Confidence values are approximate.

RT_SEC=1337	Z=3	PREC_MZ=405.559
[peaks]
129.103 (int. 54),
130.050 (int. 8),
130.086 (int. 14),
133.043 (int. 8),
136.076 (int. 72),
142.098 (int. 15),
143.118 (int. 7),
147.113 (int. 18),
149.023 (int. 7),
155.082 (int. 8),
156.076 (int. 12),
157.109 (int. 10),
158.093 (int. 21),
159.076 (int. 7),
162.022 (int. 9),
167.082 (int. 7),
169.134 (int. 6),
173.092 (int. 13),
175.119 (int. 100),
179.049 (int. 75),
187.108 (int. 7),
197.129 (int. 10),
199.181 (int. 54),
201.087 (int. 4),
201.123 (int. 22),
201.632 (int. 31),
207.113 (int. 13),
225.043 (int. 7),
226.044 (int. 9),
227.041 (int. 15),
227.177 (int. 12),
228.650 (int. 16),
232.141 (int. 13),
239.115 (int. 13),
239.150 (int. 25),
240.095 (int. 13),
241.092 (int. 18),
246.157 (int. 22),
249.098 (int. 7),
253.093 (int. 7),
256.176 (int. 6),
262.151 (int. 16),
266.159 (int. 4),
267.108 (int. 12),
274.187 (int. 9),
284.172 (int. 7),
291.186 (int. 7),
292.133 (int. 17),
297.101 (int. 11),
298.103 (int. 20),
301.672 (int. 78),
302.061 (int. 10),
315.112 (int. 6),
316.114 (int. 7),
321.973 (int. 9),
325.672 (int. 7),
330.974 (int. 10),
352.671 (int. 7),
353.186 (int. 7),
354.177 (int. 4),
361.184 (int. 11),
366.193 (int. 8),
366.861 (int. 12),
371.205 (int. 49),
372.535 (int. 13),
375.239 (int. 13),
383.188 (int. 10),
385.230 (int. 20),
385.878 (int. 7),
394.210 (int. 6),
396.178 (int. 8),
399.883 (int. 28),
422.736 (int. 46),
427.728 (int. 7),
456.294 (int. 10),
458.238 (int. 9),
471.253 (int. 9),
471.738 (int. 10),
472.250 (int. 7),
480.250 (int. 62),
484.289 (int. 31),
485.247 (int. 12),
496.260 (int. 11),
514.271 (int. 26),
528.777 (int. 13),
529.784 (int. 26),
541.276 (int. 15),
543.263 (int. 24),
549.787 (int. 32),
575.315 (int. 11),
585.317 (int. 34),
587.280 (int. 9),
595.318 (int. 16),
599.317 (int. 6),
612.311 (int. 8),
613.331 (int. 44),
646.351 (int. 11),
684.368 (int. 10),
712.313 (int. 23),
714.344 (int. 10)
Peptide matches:
1. VRDLEAERAR - 0.99
Mods: none | Formula: C49H87N19O17 | Calculated mass: 1213.6527 Da | Matched intensity: 41% | Bonds covered: 9 of 9 | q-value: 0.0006 | From protein: Filensin (BFSP1, Q12934) | Residues: 99-108 | Taxon: Homo sapiens | Precursor neutral mass: 1213.655 Da | Residues the ladder does not order: none
Ion assignments: y1 +R = 175.12 | y2 +A = 246.16 | y3^2 +R = 201.63 | y5^2 +AE = 301.67 | y6^2 +E = 366.19 | y7^2 +L = 422.74 | y8^2 +D = 480.25 | y9^3 +R = 372.54 | b2 +VR = 256.18 | b3 +D = 371.21 | b4 +L = 484.29 | b5 +E = 613.33 | b6 +A = 684.37 | y1-18 = 157.11 | y1-17 = 158.09 | y3-17 = 385.23 | y4-17 = 514.27 | y8-17^2 = 471.74 | y9-17^2 = 549.79 | b2-17 = 239.15 | b3-17 = 354.18 | b5-18 = 595.32 | a4 = 456.29 | precursor-17^3 = 399.88 | int EA-28 = 173.09 | int EA = 201.09

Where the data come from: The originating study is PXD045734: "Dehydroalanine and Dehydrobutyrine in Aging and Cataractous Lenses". Organism: Homo sapiens. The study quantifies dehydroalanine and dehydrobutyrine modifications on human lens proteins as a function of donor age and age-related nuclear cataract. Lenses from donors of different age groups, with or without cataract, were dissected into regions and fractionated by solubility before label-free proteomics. Sample conditions: material: lens fiber cells; extract: urea-insoluble fraction; lens region: inner nucleus. Digestion enzyme: trypsin. Instrument: Q Exactive, HCD.